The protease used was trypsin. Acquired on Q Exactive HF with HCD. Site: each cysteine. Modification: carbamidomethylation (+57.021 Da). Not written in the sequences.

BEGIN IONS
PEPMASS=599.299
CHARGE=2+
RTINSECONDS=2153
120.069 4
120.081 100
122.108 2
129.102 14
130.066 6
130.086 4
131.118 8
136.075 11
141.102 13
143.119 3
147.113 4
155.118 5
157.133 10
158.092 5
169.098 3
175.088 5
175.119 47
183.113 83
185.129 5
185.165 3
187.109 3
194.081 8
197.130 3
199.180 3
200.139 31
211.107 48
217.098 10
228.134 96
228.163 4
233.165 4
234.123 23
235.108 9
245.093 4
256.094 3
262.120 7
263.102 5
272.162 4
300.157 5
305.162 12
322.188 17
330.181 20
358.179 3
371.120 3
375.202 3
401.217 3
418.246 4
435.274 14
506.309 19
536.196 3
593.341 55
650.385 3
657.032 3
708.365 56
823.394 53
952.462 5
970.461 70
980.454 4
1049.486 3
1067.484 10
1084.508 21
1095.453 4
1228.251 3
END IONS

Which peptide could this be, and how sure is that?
{"LNFDDSALFR": "99%"}

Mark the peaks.
120.081 immonium F
228.134 b2
970.461 y8
708.365 y6
593.341 y5
823.394 y7
211.107 b2-NH3
175.119 y1
200.139 a2
234.123 int(NF-CO)
1084.508 y9
506.309 y4
322.188 y2
435.274 y3
305.162 y2-NH3
157.133 int(AL-CO)
1067.484 y9-NH3
235.108 int(FD-CO)
262.120 int(NF)
158.092 y1-NH3
263.102 int(FD)
185.129 int(AL)
418.246 y3-NH3
272.162 int(SAL)
358.179 b3-NH3
375.202 b3

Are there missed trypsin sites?
None present.

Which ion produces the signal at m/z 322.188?
The signal at m/z 322.188 is annotated y2: the last 2 residues (FR), charge 1+.

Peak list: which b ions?
b2 and b3.

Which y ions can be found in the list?
y1, y2, y3, y4, y5, y6, y7, y8 and y9.